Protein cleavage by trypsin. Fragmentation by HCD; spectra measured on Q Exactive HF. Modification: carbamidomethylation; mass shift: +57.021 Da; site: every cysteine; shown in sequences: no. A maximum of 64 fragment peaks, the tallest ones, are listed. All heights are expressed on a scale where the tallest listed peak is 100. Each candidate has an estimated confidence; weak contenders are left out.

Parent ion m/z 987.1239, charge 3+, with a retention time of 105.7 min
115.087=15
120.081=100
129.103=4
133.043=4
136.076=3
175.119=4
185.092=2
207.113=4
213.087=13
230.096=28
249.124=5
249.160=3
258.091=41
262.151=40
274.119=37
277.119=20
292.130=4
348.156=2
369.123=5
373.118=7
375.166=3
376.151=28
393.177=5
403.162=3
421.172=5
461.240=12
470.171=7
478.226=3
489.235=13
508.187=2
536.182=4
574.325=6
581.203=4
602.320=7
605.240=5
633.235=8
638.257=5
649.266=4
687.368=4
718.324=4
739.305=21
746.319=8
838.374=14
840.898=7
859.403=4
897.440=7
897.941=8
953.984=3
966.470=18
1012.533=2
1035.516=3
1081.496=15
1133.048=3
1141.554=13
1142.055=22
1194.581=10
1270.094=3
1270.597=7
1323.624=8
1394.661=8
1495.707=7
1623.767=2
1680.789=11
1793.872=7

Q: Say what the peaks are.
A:
- 120.08: Imm-F
- 133.04: Imm-C(cam)
- 136.08: Imm-Y
- 175.12: y1
- 185.09: int PD-CO
- 213.09: int PD
- 230.10: int PC-CO
- 249.12: int FE-CO
- 258.09: int PC
- 262.15: y2
- 274.12: b3-H2O
- 277.12: int FE
- 292.13: b3
- 373.12: int CPD
- 376.15: int PDY
- 393.18: a4
- 403.16: b4-H2O
- 421.17: b4
- 470.17: int PCPD
- 478.23: y4
- 489.24: int PDYI
- 536.18: int CPDY
- 602.32: int PDYIL
- 633.24: int PCPDY
- 638.26: y5
- 739.31: y6
- 746.32: int PCPDYI
- 838.37: y7
- 840.90: y15 2+
- 897.44: y16 2+
- 897.94: y16 2+ isotope
- 953.98: y17 2+
- 966.47: y8
- 1035.52: y18 2+
- 1081.50: y9
- 1133.05: y20-NH3 2+
- 1141.55: y20 2+
- 1142.06: y20 2+ isotope
- 1194.58: y10
- 1270.09: y22 2+
- 1270.60: y22 2+ isotope
- 1323.62: y11
- 1394.66: y12
- 1495.71: y13
- 1623.77: y14
- 1680.79: y15
- 1793.87: y16

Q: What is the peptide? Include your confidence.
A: GSFEPCPDYILGQTAEIDKVTCTDSR
Probability: 0.99
Competing matches: none

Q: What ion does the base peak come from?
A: At m/z 120.081: Imm-F, corresponding to the immonium ion of phenylalanine.